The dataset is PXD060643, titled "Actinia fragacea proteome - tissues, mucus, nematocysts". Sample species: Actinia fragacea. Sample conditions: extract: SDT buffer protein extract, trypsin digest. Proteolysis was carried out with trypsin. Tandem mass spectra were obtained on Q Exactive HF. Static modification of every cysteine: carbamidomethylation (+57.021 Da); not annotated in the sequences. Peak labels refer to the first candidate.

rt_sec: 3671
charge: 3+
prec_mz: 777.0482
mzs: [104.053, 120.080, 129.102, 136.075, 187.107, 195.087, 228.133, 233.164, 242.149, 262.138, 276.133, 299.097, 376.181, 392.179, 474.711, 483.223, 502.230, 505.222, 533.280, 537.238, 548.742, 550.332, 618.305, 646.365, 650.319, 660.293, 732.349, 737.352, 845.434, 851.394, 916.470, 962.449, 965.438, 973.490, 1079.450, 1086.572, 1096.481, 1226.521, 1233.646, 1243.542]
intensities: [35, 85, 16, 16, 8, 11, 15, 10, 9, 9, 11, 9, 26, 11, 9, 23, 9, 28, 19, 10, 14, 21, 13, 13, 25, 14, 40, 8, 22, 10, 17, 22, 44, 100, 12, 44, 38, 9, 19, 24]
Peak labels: 262.138 (y2); 376.181 (y3); 505.222 (y4); 618.305 (y5); 732.349 (y6); 845.434 (y7); 916.470 (y8); 973.490 (y9); 1086.572 (y10); 1233.646 (y11); 195.087 (b2); 537.238 (b5); 650.319 (b6); 737.352 (b7); 851.394 (b8); 965.438 (b9); 483.223 (b9²⁺); 1096.481 (b10); 548.742 (b10²⁺); 1243.542 (b11); 129.102 (y1-H2O); 474.711 (b9-NH3²⁺); 1079.450 (b10-NH3); 1226.521 (b11-NH3); 228.133 (int. NI); 242.149 (int. IGA); 104.053 (imm. M); 120.080 (imm. F)
Suggested sequence: GHLDNISNNMFIGAINIENDK (confident, 99%)
Intensity explained: 81%; Cleavages seen: 16 of 20; Source protein: Aconitate hydratase, mitochondrial (LOC116305965, A0A6P8IWQ4); Protein positions: 608-628; Residues the ladder does not order: G1-H2, L3-N5, D20-K21